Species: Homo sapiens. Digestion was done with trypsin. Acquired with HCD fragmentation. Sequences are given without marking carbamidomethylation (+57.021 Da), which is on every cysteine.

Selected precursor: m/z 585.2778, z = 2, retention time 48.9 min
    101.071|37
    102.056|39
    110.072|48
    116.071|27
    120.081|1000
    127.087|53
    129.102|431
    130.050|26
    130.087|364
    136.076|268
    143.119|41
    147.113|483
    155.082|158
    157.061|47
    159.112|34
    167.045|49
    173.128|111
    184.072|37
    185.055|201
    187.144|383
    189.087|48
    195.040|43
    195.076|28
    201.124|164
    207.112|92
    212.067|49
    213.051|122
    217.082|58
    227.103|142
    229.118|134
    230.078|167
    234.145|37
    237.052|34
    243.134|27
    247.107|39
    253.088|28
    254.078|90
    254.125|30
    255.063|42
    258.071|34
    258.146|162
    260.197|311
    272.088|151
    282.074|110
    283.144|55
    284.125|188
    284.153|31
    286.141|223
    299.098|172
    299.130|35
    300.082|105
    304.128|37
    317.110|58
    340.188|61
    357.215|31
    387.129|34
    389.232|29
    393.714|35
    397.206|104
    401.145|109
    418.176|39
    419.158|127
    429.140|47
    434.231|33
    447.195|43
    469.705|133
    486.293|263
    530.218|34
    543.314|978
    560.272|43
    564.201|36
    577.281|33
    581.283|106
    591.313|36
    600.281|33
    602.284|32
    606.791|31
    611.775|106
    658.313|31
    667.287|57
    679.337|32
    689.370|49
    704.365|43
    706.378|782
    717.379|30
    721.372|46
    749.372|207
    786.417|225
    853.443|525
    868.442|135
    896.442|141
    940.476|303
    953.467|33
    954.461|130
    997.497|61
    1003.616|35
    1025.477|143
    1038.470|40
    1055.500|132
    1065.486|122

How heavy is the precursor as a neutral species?
A neutral mass of 1168.541 Da follows from (m/z − 1.00728) × 2.

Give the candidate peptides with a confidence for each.
NN(deam)SFYGPELK (confidence 85%); or N(deam)NSFYGPELK (confidence 10%)
Localization is not certain.

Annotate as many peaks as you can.
147.113 = y1+ +K, 260.197 = y2+ +L, 486.293 = y4+ +PE, 543.314 = y5+ +G, 706.378 = y6+ +Y, 853.443 = y7+ +F, 940.476 = y8+ +S, 1055.500 = y9+ +N(deam), 230.078 = b2+ +NN(deam), 317.110 = b3+ +S, 129.102 = y1-H2O+, 130.087 = y1-NH3+, 1038.470 = y9-NH3+, 212.067 = b2-H2O+, 213.051 = b2-NH3+, 299.098 = b3-H2O+, 300.082 = b3-NH3+, 127.087 = int GP-CO, 155.082 = int GP, 227.103 = int PE, 243.134 = int EL, 284.125 = int GPE, 340.188 = int PEL, 397.206 = int GPEL, 102.056 = immonium E, 120.081 = immonium F, 136.076 = immonium Y

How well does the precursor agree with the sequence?
The calculated m/z equals 585.2773; accordingly, the error equals +0.8 ppm.

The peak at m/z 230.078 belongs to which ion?
That peak, m/z 230.078, is b2+: the first 2 residues (NN), charge 1+.